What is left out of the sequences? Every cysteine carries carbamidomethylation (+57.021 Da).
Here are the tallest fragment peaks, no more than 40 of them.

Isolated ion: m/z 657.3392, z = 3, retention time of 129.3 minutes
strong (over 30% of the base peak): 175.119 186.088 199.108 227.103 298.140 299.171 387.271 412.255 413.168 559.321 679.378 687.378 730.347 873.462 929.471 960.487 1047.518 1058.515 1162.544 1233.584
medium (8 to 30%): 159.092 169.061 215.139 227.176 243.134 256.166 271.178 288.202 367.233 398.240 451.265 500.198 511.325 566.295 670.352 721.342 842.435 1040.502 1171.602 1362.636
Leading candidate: ANILVPEAN[+0.9840]SSWQGDVIR
Est. probability: 0.99
Lower-ranked matches: none
Chemical formula: C86H136N24O29
Calculated mass: 1968.9905 Da
Share of listed intensity explained: 73%
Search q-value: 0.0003
Residues whose order the peaks leave open: A1-N2, G14-D15
Labelled peaks: {"175.119": "y1 +R", "288.202": "y2 +I", "387.271": "y3 +V", "559.321": "y5 +GD", "687.378": "y6 +Q", "873.462": "y7 +W", "960.487": "y8 +S", "1047.518": "y9 +S", "1162.544": "y10 +N[+0.9840]", "1233.584": "y11 +A", "1362.636": "y12 +E", "730.347": "y13 2+ +P", "186.088": "b2 +AN", "299.171": "b3 +I", "412.255": "b4 +L", "511.325": "b5 +V", "670.352": "y6-NH3", "721.342": "y13-H2O 2+", "169.061": "b2-NH3", "271.178": "a3", "199.108": "int. PE-CO", "227.103": "int. PE", "227.176": "int. IL", "298.140": "int. PEA", "413.168": "int. PEAN[+0.9840]", "500.198": "int. PEAN[+0.9840]S", "159.092": "immonium W"}

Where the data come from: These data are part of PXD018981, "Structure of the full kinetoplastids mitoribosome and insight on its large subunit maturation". Species in the dataset: Leishmania tarentolae and Trypanosoma cruzi cruzi. The enzyme used for digestion was trypsin. Tandem mass spectra were obtained on Q Exactive.